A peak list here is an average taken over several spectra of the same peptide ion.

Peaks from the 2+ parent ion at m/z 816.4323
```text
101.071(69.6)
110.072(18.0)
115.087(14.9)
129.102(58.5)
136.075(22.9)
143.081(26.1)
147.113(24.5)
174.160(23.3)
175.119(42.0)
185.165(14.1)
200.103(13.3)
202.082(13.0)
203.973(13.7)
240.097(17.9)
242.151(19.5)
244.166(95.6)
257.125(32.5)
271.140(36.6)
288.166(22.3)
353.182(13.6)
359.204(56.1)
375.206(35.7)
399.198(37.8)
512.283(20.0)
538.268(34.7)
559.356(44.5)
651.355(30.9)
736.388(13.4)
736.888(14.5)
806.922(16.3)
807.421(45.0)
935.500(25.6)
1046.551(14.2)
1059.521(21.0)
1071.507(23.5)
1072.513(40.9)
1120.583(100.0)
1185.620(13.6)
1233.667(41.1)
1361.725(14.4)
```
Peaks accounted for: 101.071 imm Q, 115.087 a2, 129.102 y1-H2O, 136.075 imm Y, 143.081 b2, 147.113 y1, 200.103 int AQ, 242.151 int QL, 244.166 y2, 257.125 int QQ, 271.140 b3, 375.206 y3, 399.198 b4, 512.283 b5, 538.268 y4, 651.355 y5, 736.888 y13-NH3^2+, 807.421 parent-H2O^2+, 935.500 y8, 1120.583 y10, 1233.667 y11, 1361.725 y12
Best candidate: AAQQLGQNAVIYMPK
Estimated confidence: very high
Modifications: none
Molecular formula: C72H118N20O21S
Share of listed intensity explained: 66%
Taxon: Escherichia coli
Stretches of unproven order: G6-Q7, N8-V10

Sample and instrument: Sample from Escherichia coli. Fragmentation mode: HCD.